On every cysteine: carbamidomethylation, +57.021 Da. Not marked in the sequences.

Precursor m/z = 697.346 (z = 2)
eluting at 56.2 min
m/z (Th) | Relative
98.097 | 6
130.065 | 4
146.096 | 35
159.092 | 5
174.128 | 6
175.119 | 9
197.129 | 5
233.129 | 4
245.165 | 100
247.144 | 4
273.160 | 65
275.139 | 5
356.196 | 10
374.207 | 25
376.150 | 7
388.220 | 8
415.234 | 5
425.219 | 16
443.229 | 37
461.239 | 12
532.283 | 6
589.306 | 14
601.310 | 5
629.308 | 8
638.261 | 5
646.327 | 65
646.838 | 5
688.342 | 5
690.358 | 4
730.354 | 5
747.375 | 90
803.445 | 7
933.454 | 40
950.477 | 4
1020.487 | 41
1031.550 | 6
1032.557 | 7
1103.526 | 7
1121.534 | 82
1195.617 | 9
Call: [+26.0157]-VFTSWTGGGAAASR
Est. probability: 80%
Other possibilities: something else [20%]
Measured neutral mass: 1392.677 Da
Interpreted peaks: 98.097 -> a1, 159.092 -> immonium W, 175.119 -> y1, 245.165 -> a2, 273.160 -> b2, 356.196 -> b3-H2O, 374.207 -> b3, 443.229 -> b4-H2O, 461.239 -> b4, 532.283 -> y6, 589.306 -> y7, 629.308 -> b5-H2O, 646.327 -> y8, 688.342 -> precursor-H2O(2+), 730.354 -> b6-H2O, 747.375 -> y9, 933.454 -> y10, 1020.487 -> y11, 1103.526 -> y12-H2O, 1121.534 -> y12

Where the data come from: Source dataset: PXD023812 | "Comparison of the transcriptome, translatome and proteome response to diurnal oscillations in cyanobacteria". The sample analysed here came from Synechocystis sp. PCC 6803 substr. GT-I. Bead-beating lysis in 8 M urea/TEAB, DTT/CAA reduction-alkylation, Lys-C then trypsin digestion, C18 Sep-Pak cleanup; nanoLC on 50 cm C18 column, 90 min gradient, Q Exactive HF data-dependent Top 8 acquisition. Conditions of this sample: strain: PCC 6803 substrain GT-I; material: cells; medium: BG-11; setting: turbidostat photobioreactor, artificial day-night light regime, 7% CO2. Digestion protease: trypsin. Acquisition details: instrument Q Exactive HF, fragmentation HCD.